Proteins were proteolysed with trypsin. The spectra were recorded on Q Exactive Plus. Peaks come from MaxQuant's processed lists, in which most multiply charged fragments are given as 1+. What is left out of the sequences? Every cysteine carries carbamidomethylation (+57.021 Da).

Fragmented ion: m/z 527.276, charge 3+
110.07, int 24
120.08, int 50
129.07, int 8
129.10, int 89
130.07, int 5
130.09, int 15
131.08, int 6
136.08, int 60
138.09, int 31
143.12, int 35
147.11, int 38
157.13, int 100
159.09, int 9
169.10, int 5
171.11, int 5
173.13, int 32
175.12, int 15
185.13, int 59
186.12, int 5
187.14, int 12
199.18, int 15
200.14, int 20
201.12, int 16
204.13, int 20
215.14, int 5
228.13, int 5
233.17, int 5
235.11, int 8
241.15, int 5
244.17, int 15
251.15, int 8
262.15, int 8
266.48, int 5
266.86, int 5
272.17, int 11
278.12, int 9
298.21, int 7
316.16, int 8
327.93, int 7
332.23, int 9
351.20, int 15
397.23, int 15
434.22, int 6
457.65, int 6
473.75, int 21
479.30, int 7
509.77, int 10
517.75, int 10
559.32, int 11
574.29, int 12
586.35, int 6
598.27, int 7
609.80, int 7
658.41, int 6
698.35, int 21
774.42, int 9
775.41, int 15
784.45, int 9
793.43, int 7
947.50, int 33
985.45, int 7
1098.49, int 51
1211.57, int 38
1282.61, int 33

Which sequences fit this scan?
ALIAINEM[+15.9949]NDKFGK - confident

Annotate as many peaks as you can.
mz,ion
157.13,a2
129.10,y1-H2O
185.13,b2
1098.49,y9
120.08,immonium F
1211.57,y10
147.11,y1
1282.61,y11
698.35,y12++
204.13,y2
351.20,y3
130.09,y1-NH3
298.21,b3
479.30,y4
186.12,y2-H2O

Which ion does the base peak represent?
What appears at m/z 157.13 is a2, namely the first 2 residues (AL), charge 1+, minus CO.